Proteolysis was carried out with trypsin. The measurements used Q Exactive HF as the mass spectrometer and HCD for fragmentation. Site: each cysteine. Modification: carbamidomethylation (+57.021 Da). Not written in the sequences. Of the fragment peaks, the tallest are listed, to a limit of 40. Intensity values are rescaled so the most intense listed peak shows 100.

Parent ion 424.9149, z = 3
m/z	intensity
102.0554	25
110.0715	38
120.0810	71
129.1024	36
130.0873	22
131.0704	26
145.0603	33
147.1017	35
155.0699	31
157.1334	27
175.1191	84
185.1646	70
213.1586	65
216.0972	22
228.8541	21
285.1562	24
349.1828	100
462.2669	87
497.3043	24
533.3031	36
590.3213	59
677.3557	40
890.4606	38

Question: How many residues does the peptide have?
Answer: The peptide has 14 residues.

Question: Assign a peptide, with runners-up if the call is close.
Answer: VLAVGGVSGALSSR
Confidence: 99%
Other contenders: none

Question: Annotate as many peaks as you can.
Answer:
- 145.0603: internal SG
- 175.1191: y1+
- 185.1646: a2+
- 213.1586: b2+
- 216.0972: internal SGA
- 285.1562: internal AVGG
- 349.1828: y3+
- 462.2669: y4+
- 497.3043: b6+
- 533.3031: y5+
- 590.3213: y6+
- 677.3557: y7+
- 890.4606: y10+

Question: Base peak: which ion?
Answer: Peak at m/z 349.1828, assigned y3+: the last 3 residues (SSR), charge 1+.

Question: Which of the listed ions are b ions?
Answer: b2 and b6.

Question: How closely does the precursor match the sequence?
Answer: +2.4 ppm, based on a calculated m/z of 424.9139.